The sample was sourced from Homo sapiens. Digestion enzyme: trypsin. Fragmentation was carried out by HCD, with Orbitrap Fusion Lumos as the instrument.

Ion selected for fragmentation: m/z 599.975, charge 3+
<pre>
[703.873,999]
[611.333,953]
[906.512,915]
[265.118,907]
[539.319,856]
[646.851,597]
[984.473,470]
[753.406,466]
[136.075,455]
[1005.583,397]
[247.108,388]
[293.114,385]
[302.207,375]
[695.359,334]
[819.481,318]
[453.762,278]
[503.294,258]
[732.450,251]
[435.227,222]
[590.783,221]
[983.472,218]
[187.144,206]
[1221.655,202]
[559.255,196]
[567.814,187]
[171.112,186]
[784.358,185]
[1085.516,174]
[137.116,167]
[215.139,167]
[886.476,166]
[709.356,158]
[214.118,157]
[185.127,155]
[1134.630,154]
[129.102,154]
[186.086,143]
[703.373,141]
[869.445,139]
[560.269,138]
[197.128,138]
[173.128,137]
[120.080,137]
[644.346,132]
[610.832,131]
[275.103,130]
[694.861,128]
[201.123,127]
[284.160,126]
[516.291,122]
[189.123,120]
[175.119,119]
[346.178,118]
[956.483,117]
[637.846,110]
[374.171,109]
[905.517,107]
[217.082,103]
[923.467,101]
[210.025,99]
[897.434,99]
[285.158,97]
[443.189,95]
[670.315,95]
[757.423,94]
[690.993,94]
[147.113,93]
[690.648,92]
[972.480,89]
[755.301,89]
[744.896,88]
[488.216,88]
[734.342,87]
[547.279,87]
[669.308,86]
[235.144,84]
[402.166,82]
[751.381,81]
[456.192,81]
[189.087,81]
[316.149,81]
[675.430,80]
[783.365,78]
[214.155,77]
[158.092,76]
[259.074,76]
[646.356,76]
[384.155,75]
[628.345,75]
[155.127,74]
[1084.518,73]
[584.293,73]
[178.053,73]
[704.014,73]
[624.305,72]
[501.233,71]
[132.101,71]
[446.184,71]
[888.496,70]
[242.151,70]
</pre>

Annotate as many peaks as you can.
185.127 y1, 539.319 y5, 675.430 y6, 732.450 y7, 819.481 y8, 906.512 y9, 453.762 y9^2, 1005.583 y10, 503.294 y10^2, 1134.630 y11, 567.814 y11^2, 1221.655 y12, 611.333 y12^2, 646.851 y13^2, 703.873 y14^2, 753.406 y15^2, 293.114 b2, 888.496 y9-18, 637.846 y13-18^2, 694.861 y14-18^2, 695.359 y14-17^2, 744.896 y15-17^2, 275.103 b2-18, 374.171 b3-18, 488.216 b4-18, 559.255 b5-18, 670.315 b13-17^2, 265.118 a2, 158.092 int(NA-28), 186.086 int(NA), 189.087 int(SE-28), 197.128 int(PV), 214.118 int(VN), 217.082 int(SE), 284.160 int(PVS), 285.158 int(VNA), 316.149 int(SEV), 402.166 int(NASE), 136.075 Y immonium

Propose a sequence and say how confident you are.
EYVNASEVSSGK[Label:13C(6)15N(2)]PVSAR[Label:13C(6)15N(4)] [high, 99%]

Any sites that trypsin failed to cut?
Missed sites: 0.

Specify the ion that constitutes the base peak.
m/z 703.873 is y14^2: the last 14 residues (NASEVSSGKPVSAR), charge 2+.